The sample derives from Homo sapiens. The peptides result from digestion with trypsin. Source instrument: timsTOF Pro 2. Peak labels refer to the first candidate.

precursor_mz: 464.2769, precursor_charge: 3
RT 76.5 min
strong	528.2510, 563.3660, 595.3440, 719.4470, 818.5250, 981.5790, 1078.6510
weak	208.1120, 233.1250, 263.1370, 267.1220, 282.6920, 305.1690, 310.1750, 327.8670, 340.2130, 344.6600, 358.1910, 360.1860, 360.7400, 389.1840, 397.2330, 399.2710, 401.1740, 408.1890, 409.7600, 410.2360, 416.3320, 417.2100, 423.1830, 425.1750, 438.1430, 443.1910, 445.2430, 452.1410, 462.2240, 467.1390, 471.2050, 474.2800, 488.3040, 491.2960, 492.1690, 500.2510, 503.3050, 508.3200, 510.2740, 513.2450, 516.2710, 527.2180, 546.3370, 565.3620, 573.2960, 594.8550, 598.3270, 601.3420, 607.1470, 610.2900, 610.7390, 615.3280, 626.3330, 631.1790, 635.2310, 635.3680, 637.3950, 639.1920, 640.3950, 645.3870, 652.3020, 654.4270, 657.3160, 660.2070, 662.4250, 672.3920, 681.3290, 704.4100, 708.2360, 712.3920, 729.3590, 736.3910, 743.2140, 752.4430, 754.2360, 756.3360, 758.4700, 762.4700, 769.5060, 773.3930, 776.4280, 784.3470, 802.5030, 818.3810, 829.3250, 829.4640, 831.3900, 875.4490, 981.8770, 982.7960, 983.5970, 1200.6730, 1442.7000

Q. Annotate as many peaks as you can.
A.
263.14	int(YV)
360.19	int(PYV)
399.27	y3-17
409.76	y7^2+
410.24	b4
417.21	int(PYVG)
491.30	y8^2+
546.34	y4-17
563.37	y4
573.30	b5
595.34	y10-17^2+
662.43	y5
719.45	y6
818.53	y7
981.58	y8
1078.65	y9

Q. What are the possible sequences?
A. LAQPYVGVFLKR, 0.99

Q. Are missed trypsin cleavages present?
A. No cut occurred after K11, so the count is 1.

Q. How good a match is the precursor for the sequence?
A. The deviation from the calculated m/z of 464.2784 is -3.1 ppm.

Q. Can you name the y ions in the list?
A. y4, y5, y6, y7, y8 and y9.

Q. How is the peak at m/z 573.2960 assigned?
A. Ion: b5. m/z: 573.2960. Corresponds to the first 5 residues (LAQPY), charge 1+.